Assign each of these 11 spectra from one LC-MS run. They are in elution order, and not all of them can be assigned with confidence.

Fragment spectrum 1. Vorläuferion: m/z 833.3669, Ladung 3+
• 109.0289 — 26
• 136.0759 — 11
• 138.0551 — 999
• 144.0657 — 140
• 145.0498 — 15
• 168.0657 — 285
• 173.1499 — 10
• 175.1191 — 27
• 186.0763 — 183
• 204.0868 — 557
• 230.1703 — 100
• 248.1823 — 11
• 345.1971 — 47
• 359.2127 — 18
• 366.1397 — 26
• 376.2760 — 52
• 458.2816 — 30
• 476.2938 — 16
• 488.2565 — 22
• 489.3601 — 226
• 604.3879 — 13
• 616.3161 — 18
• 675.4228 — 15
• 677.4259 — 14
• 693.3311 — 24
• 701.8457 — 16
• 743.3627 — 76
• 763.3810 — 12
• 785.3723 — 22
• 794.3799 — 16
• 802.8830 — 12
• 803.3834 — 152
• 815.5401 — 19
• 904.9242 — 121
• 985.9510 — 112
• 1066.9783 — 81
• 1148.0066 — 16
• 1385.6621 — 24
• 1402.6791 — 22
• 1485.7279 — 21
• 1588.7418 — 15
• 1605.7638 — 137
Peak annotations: 175.1191: y1+, 359.2127: b1+, 488.2565: b2+, 616.3161: b3+, 763.3810: b4+, 138.0551: ox HexNAc fragment, 144.0657: ox HexNAc fragment, 168.0657: ox HexNAc-2H2O, 186.0763: ox HexNAc-H2O, 204.0868: ox HexNAc, 366.1397: ox HexHexNAc, 701.8457: Y0++, 803.3834: Y1++, 904.9242: Y2++, 985.9510: Y3++, 1066.9783: Y4++, 1148.0066: Y5++, 1402.6791: Y0+, 1605.7638: Y1+, 136.0759: immonium Y, 230.1703: intact tag
Suggested sequence: [+229.1629]-EEQFN[+1095.3966]STYR, fairly high, 90%
Mass error: +3.8 ppm

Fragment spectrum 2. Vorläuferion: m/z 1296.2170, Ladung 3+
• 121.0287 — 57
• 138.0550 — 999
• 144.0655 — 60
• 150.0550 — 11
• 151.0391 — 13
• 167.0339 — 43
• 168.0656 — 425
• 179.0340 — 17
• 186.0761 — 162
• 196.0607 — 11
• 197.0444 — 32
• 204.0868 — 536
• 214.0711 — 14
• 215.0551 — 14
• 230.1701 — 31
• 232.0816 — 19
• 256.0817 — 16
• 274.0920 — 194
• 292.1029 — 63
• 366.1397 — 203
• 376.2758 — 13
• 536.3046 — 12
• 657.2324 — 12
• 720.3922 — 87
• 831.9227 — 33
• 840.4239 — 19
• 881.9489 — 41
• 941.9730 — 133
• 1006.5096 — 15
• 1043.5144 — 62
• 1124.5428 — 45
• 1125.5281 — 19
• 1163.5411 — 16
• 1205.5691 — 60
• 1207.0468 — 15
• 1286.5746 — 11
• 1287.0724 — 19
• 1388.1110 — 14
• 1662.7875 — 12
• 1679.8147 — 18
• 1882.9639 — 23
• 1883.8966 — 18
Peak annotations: 376.2758: y1+, 536.3046: y2+, 720.3922: y4+, 1006.5096: y7+, 1286.5746: b10-H2O+, 138.0550: ox HexNAc fragment, 144.0655: ox HexNAc fragment, 168.0656: ox HexNAc-2H2O, 186.0761: ox HexNAc-H2O, 204.0868: ox HexNAc, 274.0920: ox NeuAc-H2O, 292.1029: ox NeuAc, 366.1397: ox HexHexNAc, 657.2324: ox HexHexNAcNeuAc, 840.4239: Y0++, 941.9730: Y1++, 1043.5144: Y2++, 1124.5428: Y3++, 1205.5691: Y4++, 1882.9639: Y1+, 230.1701: intact tag
Suggested sequence: [+229.1629]-SGN[+2204.7724]WSAQPSC[+57.0215]K[+229.1629] with an M+2 precursor, fairly high, 90%
Taxon: Felis catus

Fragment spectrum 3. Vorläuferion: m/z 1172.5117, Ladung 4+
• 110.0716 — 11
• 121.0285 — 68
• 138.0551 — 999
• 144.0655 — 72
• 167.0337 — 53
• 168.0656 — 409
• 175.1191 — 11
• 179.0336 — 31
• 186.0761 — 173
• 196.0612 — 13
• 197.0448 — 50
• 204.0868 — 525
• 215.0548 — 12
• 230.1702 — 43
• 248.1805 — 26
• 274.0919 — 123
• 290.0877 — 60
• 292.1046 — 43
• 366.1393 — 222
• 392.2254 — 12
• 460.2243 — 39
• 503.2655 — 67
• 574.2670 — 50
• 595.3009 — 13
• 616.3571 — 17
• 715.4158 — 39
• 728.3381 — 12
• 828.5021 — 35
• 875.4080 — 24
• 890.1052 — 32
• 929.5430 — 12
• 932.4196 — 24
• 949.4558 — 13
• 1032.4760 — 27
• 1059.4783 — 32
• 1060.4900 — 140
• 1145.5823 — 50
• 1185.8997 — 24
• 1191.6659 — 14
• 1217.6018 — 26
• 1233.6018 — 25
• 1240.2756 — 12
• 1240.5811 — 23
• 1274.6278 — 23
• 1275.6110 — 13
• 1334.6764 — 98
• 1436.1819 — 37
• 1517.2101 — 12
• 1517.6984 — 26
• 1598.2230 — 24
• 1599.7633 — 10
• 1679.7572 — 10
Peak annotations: 175.1191: y1+, 503.2655: b3+, 616.3571: b4+, 715.4158: b5+, 828.5021: b6+, 929.5430: b7+, 1191.6659: b9+, 138.0551: ox HexNAc fragment, 144.0655: ox HexNAc fragment, 168.0656: ox HexNAc-2H2O, 186.0761: ox HexNAc-H2O, 204.0868: ox HexNAc, 274.0919: ox NeuAc-H2O, 292.1046: ox NeuAc, 366.1393: ox HexHexNAc, 890.1052: Y1+++, 1334.6764: Y1++, 1436.1819: Y2++, 1517.2101: Y3++, 110.0716: immonium H, 230.1702: intact tag
Suggested sequence: [+229.1629]-SADLVLTYVGPQHVGNYSC[+57.0215]R, glycosylated (about 2222 Da of glycan, composition uncertain), fairly high, 90%

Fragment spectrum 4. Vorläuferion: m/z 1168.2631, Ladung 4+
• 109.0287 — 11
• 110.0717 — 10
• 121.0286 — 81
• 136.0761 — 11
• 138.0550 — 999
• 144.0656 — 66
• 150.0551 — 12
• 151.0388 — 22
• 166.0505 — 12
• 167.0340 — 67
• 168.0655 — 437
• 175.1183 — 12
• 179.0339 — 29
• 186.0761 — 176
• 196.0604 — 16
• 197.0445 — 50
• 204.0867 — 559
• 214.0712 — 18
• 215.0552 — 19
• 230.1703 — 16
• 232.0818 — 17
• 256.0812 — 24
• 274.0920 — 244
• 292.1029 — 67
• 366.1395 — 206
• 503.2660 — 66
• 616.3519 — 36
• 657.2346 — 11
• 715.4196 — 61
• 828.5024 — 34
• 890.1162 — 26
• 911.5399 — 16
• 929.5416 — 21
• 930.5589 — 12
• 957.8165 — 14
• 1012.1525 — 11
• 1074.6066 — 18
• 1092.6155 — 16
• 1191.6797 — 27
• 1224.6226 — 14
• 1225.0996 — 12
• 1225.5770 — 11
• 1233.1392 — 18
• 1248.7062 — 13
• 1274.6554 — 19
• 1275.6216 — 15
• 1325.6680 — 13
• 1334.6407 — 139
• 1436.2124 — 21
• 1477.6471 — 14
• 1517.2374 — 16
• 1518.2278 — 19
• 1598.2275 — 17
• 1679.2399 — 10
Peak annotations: 175.1183: y1+, 503.2660: b3+, 616.3519: b4+, 715.4196: b5+, 828.5024: b6+, 929.5416: b7+, 1092.6155: b8+, 1191.6797: b9+, 1248.7062: b10+, 911.5399: b7-H2O+, 1074.6066: b8-H2O+, 138.0550: ox HexNAc fragment, 144.0656: ox HexNAc fragment, 168.0655: ox HexNAc-2H2O, 186.0761: ox HexNAc-H2O, 204.0867: ox HexNAc, 274.0920: ox NeuAc-H2O, 292.1029: ox NeuAc, 366.1395: ox HexHexNAc, 657.2346: ox HexHexNAcNeuAc, 890.1162: Y1+++, 957.8165: Y2+++, 1233.1392: Y0++, 1436.2124: Y2++, 1517.2374: Y3++, 110.0717: immonium H, 136.0761: immonium Y, 230.1703: intact tag
Suggested sequence: [+229.1629]-SADLVLTYVGPQHVGN[+2204.7724]YSC[+57.0215]R, fairly high, 90%
Mass error: +2.9 ppm
Taxon: Felis catus

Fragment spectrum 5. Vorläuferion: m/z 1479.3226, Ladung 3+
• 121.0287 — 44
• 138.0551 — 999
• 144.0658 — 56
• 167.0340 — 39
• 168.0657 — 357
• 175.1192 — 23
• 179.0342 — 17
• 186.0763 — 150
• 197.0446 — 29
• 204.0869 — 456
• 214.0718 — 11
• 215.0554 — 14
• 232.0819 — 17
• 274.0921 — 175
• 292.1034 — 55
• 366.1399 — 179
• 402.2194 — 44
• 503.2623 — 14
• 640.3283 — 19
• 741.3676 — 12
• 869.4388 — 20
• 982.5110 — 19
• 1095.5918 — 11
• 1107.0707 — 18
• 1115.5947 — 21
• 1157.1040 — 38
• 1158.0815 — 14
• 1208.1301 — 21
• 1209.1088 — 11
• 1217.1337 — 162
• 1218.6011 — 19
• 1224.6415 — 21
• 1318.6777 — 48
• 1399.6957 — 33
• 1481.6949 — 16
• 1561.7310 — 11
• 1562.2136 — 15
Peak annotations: 175.1192: y1+, 402.2194: b2+, 503.2623: b3+, 640.3283: b4+, 741.3676: b5+, 869.4388: b6+, 982.5110: b7+, 1095.5918: b8+, 1224.6415: b9+, 138.0551: ox HexNAc fragment, 144.0658: ox HexNAc fragment, 168.0657: ox HexNAc-2H2O, 186.0763: ox HexNAc-H2O, 204.0869: ox HexNAc, 274.0921: ox NeuAc-H2O, 292.1034: ox NeuAc, 366.1399: ox HexHexNAc, 1115.5947: Y0++, 1217.1337: Y1++, 1318.6777: Y2++, 1399.6957: Y3++, 1561.7310: Y5++
Suggested sequence: [+229.1629]-GDTHTQILEGLGFN[+2204.7724]LTER with an M+1 precursor, fairly high, 90%
Taxon: Felis catus

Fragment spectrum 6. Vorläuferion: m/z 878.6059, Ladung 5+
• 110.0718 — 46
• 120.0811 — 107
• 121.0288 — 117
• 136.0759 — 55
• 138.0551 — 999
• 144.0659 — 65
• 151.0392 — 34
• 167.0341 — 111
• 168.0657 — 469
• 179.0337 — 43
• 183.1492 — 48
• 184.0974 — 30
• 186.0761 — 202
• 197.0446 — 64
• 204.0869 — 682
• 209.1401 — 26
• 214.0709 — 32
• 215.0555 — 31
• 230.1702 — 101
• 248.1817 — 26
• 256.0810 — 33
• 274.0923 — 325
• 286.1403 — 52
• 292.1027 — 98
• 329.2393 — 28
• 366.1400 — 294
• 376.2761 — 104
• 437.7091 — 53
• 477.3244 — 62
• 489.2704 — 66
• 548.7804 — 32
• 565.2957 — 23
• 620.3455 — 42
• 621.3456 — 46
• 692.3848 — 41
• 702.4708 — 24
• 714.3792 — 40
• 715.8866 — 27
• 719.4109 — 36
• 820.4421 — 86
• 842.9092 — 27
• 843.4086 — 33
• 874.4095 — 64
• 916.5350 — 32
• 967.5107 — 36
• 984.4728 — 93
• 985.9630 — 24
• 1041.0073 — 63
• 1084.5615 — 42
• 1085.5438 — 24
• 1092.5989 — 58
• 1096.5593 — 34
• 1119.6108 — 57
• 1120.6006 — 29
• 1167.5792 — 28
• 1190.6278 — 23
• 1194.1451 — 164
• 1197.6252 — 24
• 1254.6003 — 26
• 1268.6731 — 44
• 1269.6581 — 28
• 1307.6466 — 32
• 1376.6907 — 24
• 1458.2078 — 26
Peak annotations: 376.2761: y1+, 477.3244: y2+, 916.5350: y6+, 329.2393: b1+, 489.2704: b2+, 714.3792: b4+, 874.4095: b5+, 1084.5615: b7+, 1197.6252: b8+, 1268.6731: b9+, 138.0551: ox HexNAc fragment, 144.0659: ox HexNAc fragment, 168.0657: ox HexNAc-2H2O, 186.0761: ox HexNAc-H2O, 204.0869: ox HexNAc, 274.0923: ox NeuAc-H2O, 292.1027: ox NeuAc, 366.1400: ox HexHexNAc, 1092.5989: Y0++, 1194.1451: Y1++, 1376.6907: Y3++, 230.1702: intact tag
Suggested sequence: [+229.1629]-VC[+57.0215]PQC[+57.0215]PLLAPLNDTK[+229.1629], glycosylated (about 2205 Da of glycan, composition uncertain), fairly high, 90%

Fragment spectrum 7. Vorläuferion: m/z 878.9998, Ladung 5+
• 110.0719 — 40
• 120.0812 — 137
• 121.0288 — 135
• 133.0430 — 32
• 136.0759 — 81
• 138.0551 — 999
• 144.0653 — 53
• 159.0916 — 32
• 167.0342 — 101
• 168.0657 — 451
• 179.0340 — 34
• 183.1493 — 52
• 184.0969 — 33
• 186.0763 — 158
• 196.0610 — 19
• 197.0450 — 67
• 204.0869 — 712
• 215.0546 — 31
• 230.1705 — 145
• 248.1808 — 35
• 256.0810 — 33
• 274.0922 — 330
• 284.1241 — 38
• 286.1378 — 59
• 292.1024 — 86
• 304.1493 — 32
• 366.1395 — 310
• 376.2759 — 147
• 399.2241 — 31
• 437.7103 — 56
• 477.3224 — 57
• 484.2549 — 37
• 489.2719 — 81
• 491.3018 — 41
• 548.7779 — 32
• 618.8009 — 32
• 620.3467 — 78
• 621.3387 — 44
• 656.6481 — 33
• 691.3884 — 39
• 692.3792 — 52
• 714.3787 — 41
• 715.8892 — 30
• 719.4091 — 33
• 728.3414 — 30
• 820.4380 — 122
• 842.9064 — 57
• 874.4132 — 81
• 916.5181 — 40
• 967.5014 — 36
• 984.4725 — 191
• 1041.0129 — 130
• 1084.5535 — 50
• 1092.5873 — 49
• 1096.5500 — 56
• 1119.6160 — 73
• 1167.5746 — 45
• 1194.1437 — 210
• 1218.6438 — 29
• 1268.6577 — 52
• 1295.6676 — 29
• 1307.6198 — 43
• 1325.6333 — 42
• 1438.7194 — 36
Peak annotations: 376.2759: y1+, 477.3224: y2+, 916.5181: y6+, 489.2719: b2+, 714.3787: b4+, 874.4132: b5+, 1084.5535: b7+, 1268.6577: b9+, 138.0551: ox HexNAc fragment, 144.0653: ox HexNAc fragment, 168.0657: ox HexNAc-2H2O, 186.0763: ox HexNAc-H2O, 204.0869: ox HexNAc, 274.0922: ox NeuAc-H2O, 292.1024: ox NeuAc, 366.1395: ox HexHexNAc, 1092.5873: Y0++, 1194.1437: Y1++, 1295.6676: Y2++, 484.2549: int. C[+57.0215]PLL, 133.0430: immonium C(cam), 230.1705: intact tag
Suggested sequence: [+229.1629]-VC[+57.0215]PQC[+57.0215]PLLAPLN[+2204.7724]DTK[+229.1629] with an M+2 precursor, fairly high, 90%
Taxon: Felis catus

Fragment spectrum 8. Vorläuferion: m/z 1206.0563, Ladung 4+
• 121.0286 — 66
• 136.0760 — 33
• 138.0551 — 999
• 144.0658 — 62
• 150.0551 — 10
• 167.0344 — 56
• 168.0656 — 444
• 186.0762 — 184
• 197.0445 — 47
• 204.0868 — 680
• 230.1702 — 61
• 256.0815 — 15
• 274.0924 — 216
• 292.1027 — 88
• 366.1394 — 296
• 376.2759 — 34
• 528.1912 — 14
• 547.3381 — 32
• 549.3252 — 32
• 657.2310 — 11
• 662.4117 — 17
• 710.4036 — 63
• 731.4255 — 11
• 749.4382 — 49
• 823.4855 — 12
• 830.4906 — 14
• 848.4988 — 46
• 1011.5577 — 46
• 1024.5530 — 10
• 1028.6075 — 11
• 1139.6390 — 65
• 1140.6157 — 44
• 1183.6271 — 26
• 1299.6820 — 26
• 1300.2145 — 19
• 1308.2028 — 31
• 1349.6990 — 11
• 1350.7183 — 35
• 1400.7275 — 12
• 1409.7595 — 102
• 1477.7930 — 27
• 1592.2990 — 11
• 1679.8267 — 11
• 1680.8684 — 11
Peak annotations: 376.2759: y1+, 547.3381: y3+, 710.4036: y4+, 823.4855: y5+, 1024.5530: y7+, 549.3252: b3+, 662.4117: b4+, 749.4382: b5+, 848.4988: b6+, 1011.5577: b7+, 1139.6390: b8+, 731.4255: b5-H2O+, 830.4906: b6-H2O+, 138.0551: ox HexNAc fragment, 144.0658: ox HexNAc fragment, 168.0656: ox HexNAc-2H2O, 186.0762: ox HexNAc-H2O, 204.0868: ox HexNAc, 274.0924: ox NeuAc-H2O, 292.1027: ox NeuAc, 366.1394: ox HexHexNAc, 528.1912: ox Hex2HexNAc, 657.2310: ox HexHexNAcNeuAc, 1308.2028: Y0++, 1409.7595: Y1++, 1592.2990: Y3++, 136.0760: immonium Y, 230.1702: intact tag
Suggested sequence: [+229.1629]-FATLSVYQPLAGN[+2204.7724]NSIYGNK[+229.1629] with an M+1 precursor, fairly high, 90%
Taxon: Felis catus

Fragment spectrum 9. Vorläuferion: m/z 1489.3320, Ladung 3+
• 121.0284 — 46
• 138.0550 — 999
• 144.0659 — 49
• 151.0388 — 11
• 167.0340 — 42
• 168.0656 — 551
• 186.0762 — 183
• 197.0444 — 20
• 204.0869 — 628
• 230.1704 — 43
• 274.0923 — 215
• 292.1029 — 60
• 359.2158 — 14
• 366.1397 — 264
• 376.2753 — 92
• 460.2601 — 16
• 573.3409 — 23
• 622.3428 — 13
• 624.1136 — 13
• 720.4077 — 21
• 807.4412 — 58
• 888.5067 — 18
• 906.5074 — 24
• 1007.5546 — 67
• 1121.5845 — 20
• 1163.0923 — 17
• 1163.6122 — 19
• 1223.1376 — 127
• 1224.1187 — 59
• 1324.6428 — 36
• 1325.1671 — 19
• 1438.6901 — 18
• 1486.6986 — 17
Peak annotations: 376.2753: y1+, 622.3428: y3+, 359.2158: b1+, 460.2601: b2+, 573.3409: b3+, 720.4077: b4+, 807.4412: b5+, 906.5074: b6+, 1007.5546: b7+, 888.5067: b6-H2O+, 138.0550: ox HexNAc fragment, 144.0659: ox HexNAc fragment, 168.0656: ox HexNAc-2H2O, 186.0762: ox HexNAc-H2O, 204.0869: ox HexNAc, 366.1397: ox HexHexNAc, 1121.5845: Y0++, 1223.1376: Y1++, 230.1704: intact tag
Suggested sequence: [+229.1629]-ETLFSVTPGLNMTMDK[+229.1629], glycosylated (about 2223 Da of glycan, composition uncertain), taking the precursor as the M+1 isotope peak, fairly high, 90%

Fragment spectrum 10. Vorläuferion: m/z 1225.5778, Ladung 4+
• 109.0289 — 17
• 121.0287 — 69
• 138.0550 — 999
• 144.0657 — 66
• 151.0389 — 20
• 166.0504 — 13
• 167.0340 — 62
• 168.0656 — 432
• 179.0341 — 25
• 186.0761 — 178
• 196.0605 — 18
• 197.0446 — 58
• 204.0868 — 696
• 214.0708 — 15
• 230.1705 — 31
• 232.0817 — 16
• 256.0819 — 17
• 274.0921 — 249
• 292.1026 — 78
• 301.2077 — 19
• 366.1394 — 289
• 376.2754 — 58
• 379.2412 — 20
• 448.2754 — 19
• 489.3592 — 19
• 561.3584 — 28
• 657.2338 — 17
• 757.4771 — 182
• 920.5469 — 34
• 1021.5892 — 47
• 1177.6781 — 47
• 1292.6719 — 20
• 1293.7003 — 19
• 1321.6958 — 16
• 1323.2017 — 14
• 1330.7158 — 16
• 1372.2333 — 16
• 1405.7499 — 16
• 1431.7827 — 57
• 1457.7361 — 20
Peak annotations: no assignments
Suggested sequence: unidentified

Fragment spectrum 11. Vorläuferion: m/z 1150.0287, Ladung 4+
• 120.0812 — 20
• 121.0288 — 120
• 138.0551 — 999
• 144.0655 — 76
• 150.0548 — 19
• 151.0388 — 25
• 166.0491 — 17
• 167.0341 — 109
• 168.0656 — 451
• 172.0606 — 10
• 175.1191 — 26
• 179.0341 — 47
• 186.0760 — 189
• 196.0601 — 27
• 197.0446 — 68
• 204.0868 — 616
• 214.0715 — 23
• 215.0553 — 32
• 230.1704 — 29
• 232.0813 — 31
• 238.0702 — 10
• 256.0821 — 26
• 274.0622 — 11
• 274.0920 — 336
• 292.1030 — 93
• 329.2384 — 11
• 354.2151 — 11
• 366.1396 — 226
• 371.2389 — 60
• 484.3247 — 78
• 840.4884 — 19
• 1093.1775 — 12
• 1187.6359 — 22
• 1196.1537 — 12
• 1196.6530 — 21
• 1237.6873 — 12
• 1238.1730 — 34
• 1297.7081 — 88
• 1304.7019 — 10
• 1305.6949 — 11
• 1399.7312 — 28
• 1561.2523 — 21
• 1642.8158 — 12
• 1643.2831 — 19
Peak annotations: 175.1191: y1+, 371.2389: y3+, 484.3247: y4+, 840.4884: y7+, 1304.7019: y11+, 329.2384: b1+, 354.2151: y3-NH3+, 138.0551: ox HexNAc fragment, 144.0655: ox HexNAc fragment, 168.0656: ox HexNAc-2H2O, 186.0760: ox HexNAc-H2O, 204.0868: ox HexNAc, 274.0920: ox NeuAc-H2O, 292.1030: ox NeuAc, 366.1396: ox HexHexNAc, 1196.1537: Y0++, 1297.7081: Y1++, 120.0812: immonium F, 230.1704: intact tag, 1196.6530: Y0++ 13C, 1305.6949: y11+ 13C
Suggested sequence: [+229.1629]-VTN[+2204.7724]ETLSLSFMVLQDIPVR with an M+1 precursor, fairly high, 90%
Taxon: Felis catus

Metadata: This one is from Felis catus. Conditions of this sample: material: serum. The enzyme used for digestion was trypsin. Spectra from Q Exactive.